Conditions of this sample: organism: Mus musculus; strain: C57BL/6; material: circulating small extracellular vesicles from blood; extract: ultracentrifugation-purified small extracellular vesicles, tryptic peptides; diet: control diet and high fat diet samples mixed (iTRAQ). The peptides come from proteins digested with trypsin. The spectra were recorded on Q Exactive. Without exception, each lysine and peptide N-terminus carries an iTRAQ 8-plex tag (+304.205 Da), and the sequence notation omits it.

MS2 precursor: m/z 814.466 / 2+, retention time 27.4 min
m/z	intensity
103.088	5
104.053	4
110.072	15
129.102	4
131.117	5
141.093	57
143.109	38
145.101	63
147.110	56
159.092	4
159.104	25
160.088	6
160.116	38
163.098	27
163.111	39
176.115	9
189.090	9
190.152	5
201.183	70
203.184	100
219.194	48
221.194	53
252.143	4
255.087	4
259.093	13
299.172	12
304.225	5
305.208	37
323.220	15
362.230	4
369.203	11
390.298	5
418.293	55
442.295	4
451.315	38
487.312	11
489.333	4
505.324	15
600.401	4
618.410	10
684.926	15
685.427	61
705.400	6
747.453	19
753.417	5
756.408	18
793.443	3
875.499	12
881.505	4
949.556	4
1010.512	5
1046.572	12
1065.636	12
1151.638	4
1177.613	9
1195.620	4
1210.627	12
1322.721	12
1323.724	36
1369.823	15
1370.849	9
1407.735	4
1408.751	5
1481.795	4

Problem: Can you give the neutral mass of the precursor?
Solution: In daltons, 1626.917, from (m/z − 1.00728) × 2.

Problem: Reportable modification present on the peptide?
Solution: None to report.

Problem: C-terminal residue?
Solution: Lysine, written K.

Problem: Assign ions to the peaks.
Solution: 451.315: y1, 753.417: y4, 1010.512: y6, 1210.627: y8, 418.293: b1, 505.324: b2, 618.410: b3, 747.453: b4, 875.499: b5, 1046.572: b7, 1177.613: b8, 487.312: b2-H2O, 600.401: b3-H2O, 390.298: a1, 104.053: immonium M, 305.208: whole tag

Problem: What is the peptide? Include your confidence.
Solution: LSLEQGNMK [secure]

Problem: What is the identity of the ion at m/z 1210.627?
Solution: Ion: y8. m/z: 1210.627. Corresponds to the last 8 residues (SLEQGNMK), charge 1+.

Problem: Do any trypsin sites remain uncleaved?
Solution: No missed cleavages.

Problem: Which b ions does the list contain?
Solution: b1, b2, b3, b4, b5, b7 and b8.